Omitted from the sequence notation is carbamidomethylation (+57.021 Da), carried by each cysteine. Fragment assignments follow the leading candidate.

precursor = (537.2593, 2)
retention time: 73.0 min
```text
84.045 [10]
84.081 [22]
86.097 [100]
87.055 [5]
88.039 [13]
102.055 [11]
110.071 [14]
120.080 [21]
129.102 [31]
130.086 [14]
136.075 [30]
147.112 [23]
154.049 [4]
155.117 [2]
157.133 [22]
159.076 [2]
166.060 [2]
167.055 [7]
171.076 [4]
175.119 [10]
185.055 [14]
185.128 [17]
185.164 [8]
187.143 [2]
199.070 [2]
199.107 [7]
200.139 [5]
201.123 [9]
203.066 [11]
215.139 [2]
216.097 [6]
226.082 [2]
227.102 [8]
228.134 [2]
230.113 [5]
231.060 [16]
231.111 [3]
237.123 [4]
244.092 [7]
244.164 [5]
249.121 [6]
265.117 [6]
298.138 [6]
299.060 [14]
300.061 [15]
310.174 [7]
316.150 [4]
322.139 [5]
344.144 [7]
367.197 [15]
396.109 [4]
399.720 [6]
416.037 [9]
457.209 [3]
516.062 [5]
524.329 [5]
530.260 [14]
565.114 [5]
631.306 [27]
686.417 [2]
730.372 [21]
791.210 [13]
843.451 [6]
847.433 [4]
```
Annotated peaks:
| m/z | ion |
|---|---|
| 147.112 | y1 |
| 310.174 | y2 |
| 367.197 | y3 |
| 530.260 | y4 |
| 631.306 | y5 |
| 730.372 | y6 |
| 843.451 | y7 |
| 231.060 | b2 |
| 344.144 | b3 |
| 129.102 | y1-H2O |
| 130.086 | y1-NH3 |
| 88.039 | a1 |
| 203.066 | a2 |
| 316.150 | a3 |
| 201.123 | internal VT |
| 237.123 | internal TY-CO |
| 265.117 | internal TY |
| 322.139 | internal TYG |
| 84.081 | immonium K-NH3 |
| 86.097 | immonium L/I |
| 136.075 | immonium Y |
Candidates:
* DDLVTYGYK, 99%
Formula: C49H72N10O17; Mass error: -3.4 ppm; Bonds covered: 7 of 8; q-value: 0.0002; Source protein: Uncharacterized protein (MEDL_47722, A0A8S3TN38); Position in protein: 323-331; Protein's organism: Mytilus edulis; Measured neutral mass: 1072.504 Da

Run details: The material is from Mytilus edulis. The sample: material: digestive gland mitochondria; extract: phosphoprotein enrichment; treatment: normoxic control. The proteins underwent trypsin digestion. MS/MS acquired on Q Exactive.